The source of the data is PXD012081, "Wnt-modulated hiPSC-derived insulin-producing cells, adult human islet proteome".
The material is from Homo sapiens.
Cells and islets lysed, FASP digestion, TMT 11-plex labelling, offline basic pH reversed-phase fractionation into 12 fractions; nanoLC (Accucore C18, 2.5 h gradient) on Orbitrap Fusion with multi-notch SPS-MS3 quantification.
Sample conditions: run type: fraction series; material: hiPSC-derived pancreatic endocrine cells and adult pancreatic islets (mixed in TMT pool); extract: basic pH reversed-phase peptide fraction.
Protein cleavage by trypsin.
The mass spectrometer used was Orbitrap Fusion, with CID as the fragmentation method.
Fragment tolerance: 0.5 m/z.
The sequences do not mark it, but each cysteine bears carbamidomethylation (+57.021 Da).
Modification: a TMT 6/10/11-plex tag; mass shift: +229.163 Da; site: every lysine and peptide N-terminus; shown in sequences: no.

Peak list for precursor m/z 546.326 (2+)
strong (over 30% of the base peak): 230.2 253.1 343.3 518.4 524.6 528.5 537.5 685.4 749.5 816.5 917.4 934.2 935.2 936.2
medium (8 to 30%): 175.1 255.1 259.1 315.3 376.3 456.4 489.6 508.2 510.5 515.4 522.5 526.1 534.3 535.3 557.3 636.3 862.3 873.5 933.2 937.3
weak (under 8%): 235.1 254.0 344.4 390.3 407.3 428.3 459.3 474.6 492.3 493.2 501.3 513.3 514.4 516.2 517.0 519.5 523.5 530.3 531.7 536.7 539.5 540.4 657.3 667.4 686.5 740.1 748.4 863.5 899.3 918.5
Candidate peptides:
- LLTQMTR (confidence 0.99)
PTMs: only the fixed ones; Chemical formula: C44[13C]4H87N12[15N]O13S; Monoisotopic mass: 1090.6372 Da; Explained intensity: 31%; Bonds covered: 6 of 6; Protein match: Envoplakin (EVPL, Q92817); Location: 527-533; Precursor neutral mass: 1090.637 Da; Order taken from the database: none
Fragment matches: 175.1 = y1 | 259.1 = y2-NH3 or y4-H2O++ | 315.3 = a1 | 343.3 = b1 | 390.3 = y3-NH3 | 407.3 = y3 | 428.3 = a2 | 456.4 = b2 | 535.3 = y4 | 537.5 = precursor-H2O++ | 539.5 = b3-H2O | 540.4 = b3-NH3 | 557.3 = b3 | 636.3 = y5 | 667.4 = b4-H2O | 685.4 = b4 | 686.5 = b4 isotope | 749.5 = y6 | 816.5 = b5